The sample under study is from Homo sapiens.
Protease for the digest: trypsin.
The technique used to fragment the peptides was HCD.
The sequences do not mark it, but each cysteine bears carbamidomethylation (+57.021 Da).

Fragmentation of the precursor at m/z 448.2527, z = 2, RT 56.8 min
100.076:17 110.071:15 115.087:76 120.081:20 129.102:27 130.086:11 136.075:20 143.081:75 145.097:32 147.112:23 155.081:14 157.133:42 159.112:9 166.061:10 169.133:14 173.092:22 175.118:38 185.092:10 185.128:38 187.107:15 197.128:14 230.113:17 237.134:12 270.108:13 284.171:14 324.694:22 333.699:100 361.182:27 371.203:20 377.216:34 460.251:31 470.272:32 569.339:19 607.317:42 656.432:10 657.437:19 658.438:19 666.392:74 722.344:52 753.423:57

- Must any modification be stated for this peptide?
  Yes, the peptide has carbamylation on the N-terminus.

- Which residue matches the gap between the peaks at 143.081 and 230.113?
  Difference 87.032, in line with serine (S) (residue mass 87.032).

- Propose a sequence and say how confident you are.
  [+43.0058]-VSPVVSHK
ID confidence: secure

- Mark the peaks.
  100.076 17 ?
110.071 15 imm. H
115.087 76 a1
120.081 20 ?
129.102 27 y1-H2O
130.086 11 y1-NH3
136.075 20 ?
143.081 75 b1
145.097 32 ?
147.112 23 y1
155.081 14 ?
157.133 42 ?
159.112 9 internal VS-CO
166.061 10 ?
169.133 14 internal PV-CO
173.092 22 ?
175.118 38 ?
185.092 10 internal SP
185.128 38 ?
187.107 15 internal VS
197.128 14 internal PV
230.113 17 b2
237.134 12 ?
270.108 13 ?
284.171 14 y2
324.694 22 y6-H2O++
333.699 100 y6++
361.182 27 ?
371.203 20 y3
377.216 34 y7++
460.251 31 ?
470.272 32 y4
569.339 19 y5
607.317 42 ?
656.432 10 ?
657.437 19 ?
658.438 19 ?
666.392 74 y6
722.344 52 ?
753.423 57 y7

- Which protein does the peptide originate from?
  Integrin alpha-V (ITGAV, P06756), residues 756 to 763.

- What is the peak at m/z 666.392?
  The m/z 666.392 peak is y6, meaning the last 6 residues (PVVSHK), charge 1+.

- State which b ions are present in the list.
  b1 and b2.